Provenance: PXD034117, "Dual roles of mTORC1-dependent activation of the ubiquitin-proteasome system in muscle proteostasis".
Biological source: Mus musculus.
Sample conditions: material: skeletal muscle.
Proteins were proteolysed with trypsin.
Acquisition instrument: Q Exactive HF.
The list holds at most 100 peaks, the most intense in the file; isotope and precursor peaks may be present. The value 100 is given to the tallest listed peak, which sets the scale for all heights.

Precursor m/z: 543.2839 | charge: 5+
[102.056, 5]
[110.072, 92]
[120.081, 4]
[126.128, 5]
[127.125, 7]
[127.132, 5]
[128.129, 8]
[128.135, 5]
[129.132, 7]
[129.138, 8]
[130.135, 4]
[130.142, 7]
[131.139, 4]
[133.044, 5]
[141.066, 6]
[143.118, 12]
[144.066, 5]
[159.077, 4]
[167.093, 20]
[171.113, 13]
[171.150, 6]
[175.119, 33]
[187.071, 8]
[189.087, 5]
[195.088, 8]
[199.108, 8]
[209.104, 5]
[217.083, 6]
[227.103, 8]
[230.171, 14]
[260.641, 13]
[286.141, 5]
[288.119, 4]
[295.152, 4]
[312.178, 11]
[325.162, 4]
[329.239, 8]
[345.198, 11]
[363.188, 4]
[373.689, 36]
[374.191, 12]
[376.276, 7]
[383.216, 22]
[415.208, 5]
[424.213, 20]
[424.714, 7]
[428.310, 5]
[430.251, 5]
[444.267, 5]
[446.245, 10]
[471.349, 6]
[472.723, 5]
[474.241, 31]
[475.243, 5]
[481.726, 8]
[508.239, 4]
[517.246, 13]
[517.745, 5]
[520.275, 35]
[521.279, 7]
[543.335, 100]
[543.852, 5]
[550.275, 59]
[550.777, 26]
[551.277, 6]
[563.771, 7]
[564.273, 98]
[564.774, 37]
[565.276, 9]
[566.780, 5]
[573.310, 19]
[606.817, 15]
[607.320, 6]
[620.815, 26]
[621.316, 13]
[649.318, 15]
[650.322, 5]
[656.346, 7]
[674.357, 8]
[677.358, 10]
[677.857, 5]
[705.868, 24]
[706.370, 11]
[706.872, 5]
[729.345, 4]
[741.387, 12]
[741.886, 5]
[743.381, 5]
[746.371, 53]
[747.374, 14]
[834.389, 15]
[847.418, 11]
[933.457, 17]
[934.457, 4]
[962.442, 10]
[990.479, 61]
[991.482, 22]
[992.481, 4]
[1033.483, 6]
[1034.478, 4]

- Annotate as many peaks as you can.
  y1 +R	175.119
y2 +H	312.178
y3 +A	383.216
y4 +H	520.275
y4^2	260.641
y5 +E	649.318
y5^2	325.162
y6 +P	746.371
y6^2	373.689
y7 +T	847.418
y7^2	424.213
y8 +D	962.442
y8^2	481.726
y9 +A	1033.483
y9^2	517.246
y10^2 +V	566.780
b1 +[TMT6plex]-D	345.198
b2 +E	474.241
b3 +V	573.310
b4 +T	674.357
b5 +C[Carbamidomethyl]	834.389
b6 +V	933.457
b7 +G	990.479
b8^2 +H	564.273
b9^2 +I	620.815
b10^2 +I	677.358
b11^2 +G	705.868
b12^2 +A	741.387
y2-NH3	295.152
y6-NH3	729.345
y7-H2O^2	415.208
y8-H2O^2	472.723
y9-H2O^2	508.239
b4-H2O	656.346
a2	446.245
internal IG-CO	143.118
internal AD-CO	159.077
internal GH-CO	167.093
internal IG	171.113
internal AD	187.071
internal DT-CO	189.087
internal GH	195.088
internal TP	199.108
internal HA	209.104
internal DT	217.083
internal PE	227.103
internal VAD	286.141
internal ADT	288.119
E immonium	102.056
H immonium	110.072
C(cam) immonium	133.044
cleaved tag	230.171
reporter ion	126.128
reporter ion	127.125
reporter ion	127.132
reporter ion	128.129
reporter ion	128.135
reporter ion	129.132
reporter ion	129.138
reporter ion	130.135
reporter ion	130.142
reporter ion	131.139
y6^2+i	374.191
y7^2+i	424.714
b2+i	475.243
y9^2+i	517.745
y4+i	521.279
b8^2+i	564.774
b8^2+2i	565.276
b9^2+i	621.316
y5+i	650.322
b10^2+i	677.857
b11^2+i	706.370
b11^2+2i	706.872
b12^2+i	741.886
y6+i	747.374
b6+i	934.457
b7+i	991.482
b7+2i	992.481
y9+i	1034.478

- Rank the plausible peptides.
  [TMT6plex]-DEVTC[Carbamidomethyl]VGHIIGAVVADTPEHAHR - 99%

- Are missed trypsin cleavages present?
  No missed cleavages.

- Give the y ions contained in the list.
  y1, y2, y3, y4, y5, y6, y7, y8, y9 and y10.